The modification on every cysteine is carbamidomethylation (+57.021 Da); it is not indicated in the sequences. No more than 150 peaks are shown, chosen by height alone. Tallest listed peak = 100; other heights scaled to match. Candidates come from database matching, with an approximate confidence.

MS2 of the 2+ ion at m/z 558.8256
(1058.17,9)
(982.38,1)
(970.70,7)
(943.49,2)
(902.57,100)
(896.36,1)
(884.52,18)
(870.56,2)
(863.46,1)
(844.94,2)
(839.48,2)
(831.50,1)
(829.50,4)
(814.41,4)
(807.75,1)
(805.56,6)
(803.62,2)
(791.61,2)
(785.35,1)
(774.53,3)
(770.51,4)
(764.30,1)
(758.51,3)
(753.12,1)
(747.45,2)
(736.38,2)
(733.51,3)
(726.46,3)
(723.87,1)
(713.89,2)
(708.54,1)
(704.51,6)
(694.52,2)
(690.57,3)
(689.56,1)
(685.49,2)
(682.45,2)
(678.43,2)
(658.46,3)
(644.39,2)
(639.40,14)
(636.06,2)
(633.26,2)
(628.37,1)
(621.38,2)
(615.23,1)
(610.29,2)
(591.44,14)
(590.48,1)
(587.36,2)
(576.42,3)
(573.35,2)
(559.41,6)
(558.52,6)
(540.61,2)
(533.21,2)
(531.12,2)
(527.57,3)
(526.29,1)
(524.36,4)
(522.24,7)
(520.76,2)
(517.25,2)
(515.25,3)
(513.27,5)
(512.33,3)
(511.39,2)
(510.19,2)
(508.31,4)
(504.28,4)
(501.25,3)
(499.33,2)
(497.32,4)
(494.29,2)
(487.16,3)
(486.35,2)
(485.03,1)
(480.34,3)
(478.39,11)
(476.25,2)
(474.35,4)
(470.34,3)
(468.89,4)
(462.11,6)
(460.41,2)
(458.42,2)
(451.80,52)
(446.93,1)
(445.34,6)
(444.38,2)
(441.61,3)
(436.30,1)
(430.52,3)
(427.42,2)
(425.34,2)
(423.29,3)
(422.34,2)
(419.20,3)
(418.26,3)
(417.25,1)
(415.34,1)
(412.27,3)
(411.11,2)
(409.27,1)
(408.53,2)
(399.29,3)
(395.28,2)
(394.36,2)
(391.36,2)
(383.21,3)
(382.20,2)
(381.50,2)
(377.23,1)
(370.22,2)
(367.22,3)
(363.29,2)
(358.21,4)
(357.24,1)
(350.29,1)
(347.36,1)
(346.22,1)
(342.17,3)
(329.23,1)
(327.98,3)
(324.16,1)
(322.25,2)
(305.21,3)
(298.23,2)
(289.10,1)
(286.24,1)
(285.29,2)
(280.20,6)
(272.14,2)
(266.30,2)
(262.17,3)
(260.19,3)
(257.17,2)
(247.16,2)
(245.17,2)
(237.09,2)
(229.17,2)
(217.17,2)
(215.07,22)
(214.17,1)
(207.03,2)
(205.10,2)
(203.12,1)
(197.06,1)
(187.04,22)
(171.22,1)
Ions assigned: 187.04 a2+, 215.07 b2+, 260.19 y2+, 451.80 y8++, 478.39 y4+, 508.31 b5-H2O+, 591.44 y5+, 639.40 b6+, 704.51 y6+, 726.46 b7+, 805.56 y7+, 829.50 a8+, 884.52 y8-H2O+, 902.57 y8+, 970.70 b9+
Best match: DVPTLISMLK, confident, 99%
Molecular formula: C50H89N11O15S
Error: +9.5 ppm
Intensity explained: 48%
Bond coverage: 8 of 9
Protein: mannose-6-phosphate isomerase (mpi, A2CIH3)
Species: Leishmania donovani

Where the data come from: The sample comes from Leishmania donovani. The protein sample was treated with trypsin for digestion. Acquired on LTQ Orbitrap Velos. Low-resolution MS/MS; allow 0.5 m/z on fragment masses.